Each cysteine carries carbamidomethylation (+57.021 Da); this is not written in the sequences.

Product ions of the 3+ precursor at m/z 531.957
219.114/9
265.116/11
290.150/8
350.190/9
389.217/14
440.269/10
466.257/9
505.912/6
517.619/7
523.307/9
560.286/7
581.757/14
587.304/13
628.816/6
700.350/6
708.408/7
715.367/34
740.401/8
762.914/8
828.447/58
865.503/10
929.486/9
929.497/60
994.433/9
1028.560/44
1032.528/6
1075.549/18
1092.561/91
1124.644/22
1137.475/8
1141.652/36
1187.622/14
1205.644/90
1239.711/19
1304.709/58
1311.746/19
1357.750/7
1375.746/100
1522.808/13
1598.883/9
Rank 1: AFAVIYTLQM[+15.9949]HKR
Match confidence: 0.99
Modifications: oxidation on M10; Molecular formula: C73H116N20O18S; Backbone bonds with an ion: 10 of 12; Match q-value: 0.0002; Observed mass: 1592.849 Da; Residues the ladder does not order: H11-R13
Fragment matches:
219.114  b2+
265.116  YT internal
290.150  b3+
389.217  b4+
440.269  y3+
523.307  y4-CH4SO+
587.304  y4+
715.367  y5+
828.447  y6+
865.503  y7-CH4SO+
929.497  y7+
1028.560  y8-CH4SO+
1092.561  y8+
1141.652  y9-CH4SO+
1187.622  y9-H2O+
1205.644  y9+
1304.709  y10+
1311.746  y11-CH4SO+
1357.750  y11-H2O+
1375.746  y11+
1522.808  y12+

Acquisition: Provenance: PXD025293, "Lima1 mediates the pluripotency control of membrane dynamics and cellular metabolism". This one is from Mus musculus. Peptides were generated by digestion with trypsin. The mass spectrometer was timsTOF Pro. Note that fragments of known charge are reported as if singly charged.